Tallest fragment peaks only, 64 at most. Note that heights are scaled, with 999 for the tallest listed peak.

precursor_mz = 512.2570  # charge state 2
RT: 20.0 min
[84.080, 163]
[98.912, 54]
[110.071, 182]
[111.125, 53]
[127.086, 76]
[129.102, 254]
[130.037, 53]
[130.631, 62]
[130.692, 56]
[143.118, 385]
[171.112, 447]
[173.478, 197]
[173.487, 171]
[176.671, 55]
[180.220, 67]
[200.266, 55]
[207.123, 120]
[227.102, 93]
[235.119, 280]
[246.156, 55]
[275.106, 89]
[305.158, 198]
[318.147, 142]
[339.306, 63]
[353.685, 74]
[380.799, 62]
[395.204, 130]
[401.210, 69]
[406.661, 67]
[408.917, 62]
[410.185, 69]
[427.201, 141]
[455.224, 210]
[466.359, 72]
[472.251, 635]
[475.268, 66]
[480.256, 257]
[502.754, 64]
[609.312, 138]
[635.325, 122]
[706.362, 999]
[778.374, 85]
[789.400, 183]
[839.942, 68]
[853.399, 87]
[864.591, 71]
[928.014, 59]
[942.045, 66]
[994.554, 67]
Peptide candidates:
#1 AVM[Oxidation]PHPERA (confidence 99%)
Chemical formula: C43H70N14O13S; Precursor error: +2.6 ppm; Matched intensity: 65%; Bonds covered: 5 of 8; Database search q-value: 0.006; Organism: Homo sapiens; Order taken from the database: A1-V2, P6-E7, R8-A9
Fragment annotation:
- 246.156: y2
- 472.251: y4
- 609.312: y5
- 305.158: y5^2
- 706.362: y6
- 353.685: y6^2
- 853.399: y7
- 427.201: y7^2
- 171.112: b2
- 318.147: b3
- 455.224: y4-NH3
- 789.400: y7-CH4SO
- 395.204: y7-CH4SO^2
- 143.118: a2
- 480.256: prec-CH4SO^2
- 207.123: internal-PH-CO
- 227.102: internal-PE
- 235.119: internal-PH
- 110.071: imm. H

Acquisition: Sample organism: Homo sapiens. Experimental condition: run type: fraction series; strain: SK-N-MC expressing HLA-A*02:01; material: cells; health: Ewing sarcoma; treatment: interferon gamma; dose: 100 IU/mL; time: 24 h; extract: HLA class I peptides (bb7.2 immunoprecipitation); fraction: 10. Peptides analyzed as is, no protease digest. The spectra come from Orbitrap Fusion, and fragmentation was by HCD.